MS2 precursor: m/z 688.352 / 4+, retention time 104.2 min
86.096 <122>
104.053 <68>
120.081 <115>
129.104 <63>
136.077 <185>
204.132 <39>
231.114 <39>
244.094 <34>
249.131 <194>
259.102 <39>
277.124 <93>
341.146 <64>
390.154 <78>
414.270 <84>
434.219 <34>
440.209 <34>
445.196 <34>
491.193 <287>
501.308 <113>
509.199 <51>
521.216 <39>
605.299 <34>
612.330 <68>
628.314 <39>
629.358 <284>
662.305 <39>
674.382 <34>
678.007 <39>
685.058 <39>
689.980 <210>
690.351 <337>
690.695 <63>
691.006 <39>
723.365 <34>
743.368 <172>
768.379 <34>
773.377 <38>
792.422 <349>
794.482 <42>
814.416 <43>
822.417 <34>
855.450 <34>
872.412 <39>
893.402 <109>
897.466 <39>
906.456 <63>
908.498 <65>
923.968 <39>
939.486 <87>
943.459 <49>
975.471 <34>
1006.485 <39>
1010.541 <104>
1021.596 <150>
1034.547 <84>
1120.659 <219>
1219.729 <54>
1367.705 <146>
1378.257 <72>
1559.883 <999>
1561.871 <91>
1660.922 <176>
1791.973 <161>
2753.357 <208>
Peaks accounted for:
* 86.096 = imm(L/I)
* 120.081 = imm(F)
* 136.077 = imm(Y)
* 204.132 = y2
* 414.270 = y4
* 501.308 = y5
* 612.330 = y6-NH3
* 629.358 = y6
* 792.422 = y7
* 897.466 = b16-H2O²⁺
* 906.456 = b16²⁺
* 939.486 = y8
* 1010.541 = y9
* 1561.871 = y14-NH3
Potential peptides:
1) LYTTNFSESELKDLVAFYQSPLGK, strong
Molecular formula: C127H192N28O40 | Intensity explained: 26% | Backbone bonds with an ion: 7 of 23 | Residues whose order the peaks leave open: L1-V15, P21-L22, G23-K24

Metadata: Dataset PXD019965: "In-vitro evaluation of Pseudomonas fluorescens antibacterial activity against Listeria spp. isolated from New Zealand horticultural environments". Organism(s): Pseudomonas fluorescens. Sample conditions: material: cells; medium: BHI broth; time: 24 h growth; extract: whole-cell lysate, tryptic digest. For digestion, trypsin was used. These spectra were measured on TripleTOF 6600.